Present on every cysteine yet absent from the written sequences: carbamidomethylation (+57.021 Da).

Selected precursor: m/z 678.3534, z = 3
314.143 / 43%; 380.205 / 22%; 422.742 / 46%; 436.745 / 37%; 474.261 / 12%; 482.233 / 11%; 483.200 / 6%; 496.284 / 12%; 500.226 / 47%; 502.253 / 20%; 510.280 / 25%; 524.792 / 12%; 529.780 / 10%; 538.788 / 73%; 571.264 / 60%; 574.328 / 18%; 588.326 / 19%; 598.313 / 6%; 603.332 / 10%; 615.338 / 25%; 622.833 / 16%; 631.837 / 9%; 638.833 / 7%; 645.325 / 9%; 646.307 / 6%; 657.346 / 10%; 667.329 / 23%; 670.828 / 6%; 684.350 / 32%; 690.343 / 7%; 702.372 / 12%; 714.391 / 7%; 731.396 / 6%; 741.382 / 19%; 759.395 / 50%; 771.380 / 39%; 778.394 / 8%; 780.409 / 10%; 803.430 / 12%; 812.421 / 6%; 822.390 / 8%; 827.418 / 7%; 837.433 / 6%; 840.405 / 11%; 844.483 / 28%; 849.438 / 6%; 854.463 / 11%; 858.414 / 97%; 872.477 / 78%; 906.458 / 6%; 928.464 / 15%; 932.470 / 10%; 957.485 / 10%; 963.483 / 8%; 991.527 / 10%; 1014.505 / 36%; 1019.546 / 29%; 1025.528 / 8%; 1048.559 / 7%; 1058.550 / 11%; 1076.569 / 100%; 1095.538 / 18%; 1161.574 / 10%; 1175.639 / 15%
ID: LNHHLSGLFGVSSLAWTGH
Match confidence: 99%
Molecular formula: C93H137N27O25
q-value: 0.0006
Observed mass: 2032.038 Da
Explained peaks: 314.14: y3 | 500.23: y4 | 571.26: y5 | 684.35: y6 | 771.38: y7 | 858.41: y8 | 957.49: y9 | 1014.51: y10 | 1161.57: y11 | 502.25: b4 | 615.34: b5 | 702.37: b6 | 759.40: b7 | 380.21: b7++ | 872.48: b8 | 436.75: b8++ | 1019.55: b9 | 510.28: b9++ | 1076.57: b10 | 538.79: b10++ | 1175.64: b11 | 588.33: b11++ | 631.84: b12++ | 840.41: y8-H2O | 657.35: y13-H2O++ | 598.31: b5-NH3 | 741.38: b7-H2O | 854.46: b8-H2O | 1058.55: b10-H2O | 529.78: b10-H2O++ | 622.83: b12-H2O++ | 474.26: a4 | 731.40: a7 | 844.48: a8

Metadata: This sample is of Arabidopsis thaliana origin. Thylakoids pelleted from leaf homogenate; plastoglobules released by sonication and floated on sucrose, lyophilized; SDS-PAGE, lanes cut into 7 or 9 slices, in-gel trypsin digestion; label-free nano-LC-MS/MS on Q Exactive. Recorded for this sample: strain: Col-0; time: 2.5 weeks growth; medium: soil, 16 hour photoperiod. The peptides result from digestion with trypsin. The spectra were recorded on Q Exactive.